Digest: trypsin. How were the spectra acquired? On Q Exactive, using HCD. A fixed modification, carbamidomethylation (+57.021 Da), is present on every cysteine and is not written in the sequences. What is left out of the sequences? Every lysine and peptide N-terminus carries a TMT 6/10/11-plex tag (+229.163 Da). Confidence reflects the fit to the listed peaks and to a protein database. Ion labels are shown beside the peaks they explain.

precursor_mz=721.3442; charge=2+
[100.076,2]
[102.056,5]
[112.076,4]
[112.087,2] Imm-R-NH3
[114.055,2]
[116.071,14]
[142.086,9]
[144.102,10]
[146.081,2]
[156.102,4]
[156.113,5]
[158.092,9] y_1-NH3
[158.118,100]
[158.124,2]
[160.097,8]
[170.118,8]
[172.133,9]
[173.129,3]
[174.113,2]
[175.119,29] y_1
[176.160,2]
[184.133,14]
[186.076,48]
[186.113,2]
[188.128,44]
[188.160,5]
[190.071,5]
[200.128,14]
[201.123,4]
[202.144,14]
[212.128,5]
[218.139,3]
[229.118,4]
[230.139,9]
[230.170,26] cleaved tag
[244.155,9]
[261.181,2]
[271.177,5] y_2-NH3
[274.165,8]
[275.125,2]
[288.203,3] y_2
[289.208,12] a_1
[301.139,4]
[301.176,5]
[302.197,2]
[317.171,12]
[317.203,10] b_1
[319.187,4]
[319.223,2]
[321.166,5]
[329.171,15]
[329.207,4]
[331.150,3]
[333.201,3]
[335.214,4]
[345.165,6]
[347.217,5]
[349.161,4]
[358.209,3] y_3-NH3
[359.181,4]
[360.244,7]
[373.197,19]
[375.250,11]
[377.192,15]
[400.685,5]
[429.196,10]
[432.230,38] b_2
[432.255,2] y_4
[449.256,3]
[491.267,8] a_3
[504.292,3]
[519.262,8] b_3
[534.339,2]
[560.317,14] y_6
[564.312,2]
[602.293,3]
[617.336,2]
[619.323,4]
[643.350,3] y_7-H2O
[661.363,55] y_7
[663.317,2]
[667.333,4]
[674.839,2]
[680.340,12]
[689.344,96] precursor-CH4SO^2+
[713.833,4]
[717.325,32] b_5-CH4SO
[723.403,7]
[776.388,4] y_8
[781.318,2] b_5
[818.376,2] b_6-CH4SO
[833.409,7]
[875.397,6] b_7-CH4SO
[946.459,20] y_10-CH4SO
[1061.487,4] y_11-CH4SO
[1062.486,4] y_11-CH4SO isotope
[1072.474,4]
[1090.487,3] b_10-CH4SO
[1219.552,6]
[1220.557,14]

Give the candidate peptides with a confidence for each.
SDSM[+15.9949]DTGAGSIR
Posterior probability: 99%

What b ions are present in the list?
b1, b2, b3 and b5.

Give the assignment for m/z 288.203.
m/z 288.203 is labelled y_2, which refers to the last 2 residues (IR), charge 1+.

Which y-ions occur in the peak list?
y1, y2, y4, y6, y7 and y8.

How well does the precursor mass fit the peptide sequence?
A theoretical m/z of 721.3432 puts the error at +1.4 ppm.